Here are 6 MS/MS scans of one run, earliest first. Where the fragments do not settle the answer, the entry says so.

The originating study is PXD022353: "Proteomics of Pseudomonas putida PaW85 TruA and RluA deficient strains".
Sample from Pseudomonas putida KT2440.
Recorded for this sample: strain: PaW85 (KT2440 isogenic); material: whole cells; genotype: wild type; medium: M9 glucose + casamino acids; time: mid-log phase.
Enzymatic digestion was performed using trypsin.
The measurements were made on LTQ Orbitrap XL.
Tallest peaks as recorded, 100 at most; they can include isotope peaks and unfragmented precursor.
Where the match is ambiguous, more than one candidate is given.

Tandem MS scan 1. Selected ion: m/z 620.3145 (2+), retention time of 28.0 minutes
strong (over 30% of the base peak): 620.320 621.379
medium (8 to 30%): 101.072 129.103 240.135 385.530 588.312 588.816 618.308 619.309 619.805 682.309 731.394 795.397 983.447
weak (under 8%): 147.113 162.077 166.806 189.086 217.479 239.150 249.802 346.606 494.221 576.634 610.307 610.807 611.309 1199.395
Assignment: STQKITSAM(+15.99)EK (99%)
Chemical formula: C50H90N14O20S
Protein: ATP synthase gamma chain (atpG, Q88BX3)
Order taken from the database: S1-T2, Q3-K4, T6-S7, A8-E10
Peak assignments: 101.072 [immonium Q]; 129.103 [y1-H2O]; 147.113 [y1]; 189.086 [b2]; 494.221 [y4]; 611.309 [p-H2O^2+]; 618.308 [y6-CH4SO]; 620.320 [p^2+]; 682.309 [y6]; 731.394 [y7-CH4SO]; 795.397 [y7]

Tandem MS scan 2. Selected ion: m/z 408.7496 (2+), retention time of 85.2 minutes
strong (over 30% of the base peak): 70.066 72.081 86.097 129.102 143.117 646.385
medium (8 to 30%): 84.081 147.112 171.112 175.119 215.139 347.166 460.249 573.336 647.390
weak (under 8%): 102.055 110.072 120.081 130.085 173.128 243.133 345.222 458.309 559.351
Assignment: AVSTLLGR (99%)
Chemical formula: C35H65N11O11
Protein: Acyl-CoA thioesterase II (PP_2308, Q88KI2)
Order taken from the database: A1-V2, L6-G7
Peak assignments: 72.081 [immonium V]; 86.097 [immonium L/I]; 143.117 [a2]; 171.112 [b2]; 175.119 [y1]; 215.139 [internal TL]; 345.222 [y3]; 458.309 [y4]; 559.351 [y5]; 646.385 [y6]; 647.390 [y6 isotope]

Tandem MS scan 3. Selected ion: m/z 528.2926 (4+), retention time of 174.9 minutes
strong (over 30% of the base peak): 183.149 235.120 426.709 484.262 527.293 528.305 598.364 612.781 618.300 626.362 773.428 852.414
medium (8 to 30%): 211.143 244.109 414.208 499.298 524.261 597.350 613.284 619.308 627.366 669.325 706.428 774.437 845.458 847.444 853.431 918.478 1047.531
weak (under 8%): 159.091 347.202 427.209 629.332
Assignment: LLTHLQFPLEASYLHATR (90%)
Chemical formula: C98H152N26O26
Protein: Hypoxanthine-guanine phosphoribosyltransferase (PP_0747, Q88PV1)
Order taken from the database: L1-Q6, P8-L9, S12-Y13, A16-R18
Peak assignments: 347.202 [y3]; 484.262 [y4]; 524.261 [y9^2+]; 597.350 [y5]; 629.332 [y11^2+]; 706.428 [b6]; 847.444 [y7]; 918.478 [y8]; 1047.531 [y9]

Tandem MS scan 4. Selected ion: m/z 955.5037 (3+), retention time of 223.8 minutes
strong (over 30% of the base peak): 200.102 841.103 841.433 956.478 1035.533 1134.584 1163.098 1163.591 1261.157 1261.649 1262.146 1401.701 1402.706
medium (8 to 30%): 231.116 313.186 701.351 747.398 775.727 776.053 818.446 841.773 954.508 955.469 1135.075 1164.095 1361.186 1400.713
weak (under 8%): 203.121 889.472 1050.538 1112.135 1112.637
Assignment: MVIPVGPAGEAQQLMLIVREEHGFSR (60%)
Peak assignments: 203.121 [a2]; 231.116 [b2]; 841.103 [y23^3+]; 841.433 [y23^3+ isotope]; 841.773 [y23^3+ 2nd isotope]; 1050.538 [y18^2+]; 1134.584 [y20^2+]; 1163.098 [y21^2+]; 1163.591 [y21^2+ isotope]; 1164.095 [y21^2+ 2nd isotope]; 1261.157 [y23^2+]; 1261.649 [y23^2+ isotope]; 1262.146 [y23^2+ 2nd isotope]

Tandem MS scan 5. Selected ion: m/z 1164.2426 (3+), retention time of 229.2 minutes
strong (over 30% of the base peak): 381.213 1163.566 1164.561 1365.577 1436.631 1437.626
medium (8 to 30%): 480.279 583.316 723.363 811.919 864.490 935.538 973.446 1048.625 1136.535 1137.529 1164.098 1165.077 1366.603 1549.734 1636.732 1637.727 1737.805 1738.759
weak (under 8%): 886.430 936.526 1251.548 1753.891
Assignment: ERPSLPAIALTTDSSTLTSIANDYSYNEVFSK (70%); alternatively ERPSLPAIALTTDSSTITSIANDYSYNEVFSK (30%)
The sequence fits with Ile and with Leu.
Peak assignments (first sequence): 381.213 [y3]; 480.279 [y4]; 583.316 [b5]; 723.363 [y6]; 811.919 [b16-H2O^2+]; 864.490 [b8]; 886.430 [y7]; 935.538 [b9]; 973.446 [y8]; 1048.625 [b10]; 1136.535 [y9]; 1137.529 [y9 isotope]; 1251.548 [y10]; 1365.577 [y11]; 1436.631 [y12]; 1437.626 [y12 isotope]; 1549.734 [y13]; 1636.732 [y14]; 1637.727 [y14 isotope]; 1737.805 [y15]

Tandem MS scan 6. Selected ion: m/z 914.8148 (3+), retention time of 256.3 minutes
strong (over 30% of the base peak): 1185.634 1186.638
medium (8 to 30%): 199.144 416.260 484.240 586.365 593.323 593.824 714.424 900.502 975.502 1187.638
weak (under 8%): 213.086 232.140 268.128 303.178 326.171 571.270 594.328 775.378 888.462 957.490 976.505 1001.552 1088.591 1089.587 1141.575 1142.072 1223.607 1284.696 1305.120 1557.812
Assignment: VVVTGMGMLSPLGTDVPSTWQGILAGR (99%)
Chemical formula: C121H200N32O36S2
Protein: 3-oxoacyl-[acyl-carrier-protein] synthase 2 (fabF, Q88LL4)
Order taken from the database: V3-M8, P11-L12, G13-D15, G22-I23, G26-R27
Peak assignments: 199.144 [b2]; 232.140 [y2]; 303.178 [y3]; 416.260 [y4]; 484.240 [internal PLGTD]; 586.365 [y6]; 593.323 [y11^2+]; 593.824 [y11^2+ isotope]; 594.328 [y11^2+ 2nd isotope]; 714.424 [y7]; 775.378 [b8]; 888.462 [b9]; 900.502 [y8]; 957.490 [b10-H2O]; 975.502 [b10]; 976.505 [b10 isotope]; 1001.552 [y9]; 1088.591 [y10]; 1089.587 [y10 isotope]; 1185.634 [b12]; 1186.638 [b12 isotope]; 1187.638 [b12 2nd isotope]; 1284.696 [y12]; 1557.812 [b16]